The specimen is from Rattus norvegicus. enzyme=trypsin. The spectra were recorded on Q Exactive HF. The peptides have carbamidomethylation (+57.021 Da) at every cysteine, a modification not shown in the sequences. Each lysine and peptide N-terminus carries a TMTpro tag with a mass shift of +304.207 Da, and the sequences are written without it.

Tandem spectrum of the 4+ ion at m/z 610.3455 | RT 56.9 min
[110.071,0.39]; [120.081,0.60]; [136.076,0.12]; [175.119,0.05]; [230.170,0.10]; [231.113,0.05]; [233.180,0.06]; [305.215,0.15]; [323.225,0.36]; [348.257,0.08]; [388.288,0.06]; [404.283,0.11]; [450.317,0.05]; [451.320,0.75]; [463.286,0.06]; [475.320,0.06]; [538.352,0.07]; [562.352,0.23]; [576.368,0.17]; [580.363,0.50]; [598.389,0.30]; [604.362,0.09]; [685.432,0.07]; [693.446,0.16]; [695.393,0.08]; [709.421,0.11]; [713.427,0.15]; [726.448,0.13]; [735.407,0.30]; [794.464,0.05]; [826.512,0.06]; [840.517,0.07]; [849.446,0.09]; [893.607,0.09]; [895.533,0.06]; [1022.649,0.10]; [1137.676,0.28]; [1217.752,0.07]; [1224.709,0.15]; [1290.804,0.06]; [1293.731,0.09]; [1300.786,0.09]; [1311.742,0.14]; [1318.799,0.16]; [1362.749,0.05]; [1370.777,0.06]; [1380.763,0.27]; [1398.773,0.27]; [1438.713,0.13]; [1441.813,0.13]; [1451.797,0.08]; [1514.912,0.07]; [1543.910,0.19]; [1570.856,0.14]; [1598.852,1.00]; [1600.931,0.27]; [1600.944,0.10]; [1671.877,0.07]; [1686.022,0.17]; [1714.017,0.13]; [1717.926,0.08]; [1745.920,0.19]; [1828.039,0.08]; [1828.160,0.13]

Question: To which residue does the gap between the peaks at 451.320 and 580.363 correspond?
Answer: A difference of 129.043 is observed; it matches glutamate (E), residue mass 129.043.

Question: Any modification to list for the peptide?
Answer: No.

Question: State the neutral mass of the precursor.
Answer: 2437.353 Da, which is the difference m/z − 1.00728 multiplied by 4.

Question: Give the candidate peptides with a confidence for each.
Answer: {"VGKEDSSSAEFLEK": 0.99}

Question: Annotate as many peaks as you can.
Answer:
m/z 120.081: imm F
m/z 305.215: tag ion
m/z 404.283: b1
m/z 451.320: y1
m/z 562.352: y2-H2O
m/z 580.363: y2
m/z 693.446: y3
m/z 735.407: b9²⁺
m/z 840.517: y4
m/z 893.607: b3
m/z 1022.649: b4
m/z 1137.676: b5
m/z 1224.709: b6
m/z 1293.731: b7-H2O
m/z 1311.742: b7
m/z 1370.777: a8
m/z 1380.763: b8-H2O
m/z 1398.773: b8
m/z 1451.797: b9-H2O
m/z 1570.856: a10
m/z 1598.852: b10
m/z 1717.926: a11
m/z 1745.920: b11

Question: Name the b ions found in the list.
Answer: b1, b3, b4, b5, b6, b7, b8, b9, b10 and b11.

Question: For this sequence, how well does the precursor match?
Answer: Theory gives m/z 610.3453; the error is then +0.3 ppm.

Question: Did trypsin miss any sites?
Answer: 1, C-terminal to K3.

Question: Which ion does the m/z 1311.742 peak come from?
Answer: The identity of the m/z 1311.742 peak is b7: the first 7 residues (VGKEDSS), charge 1+.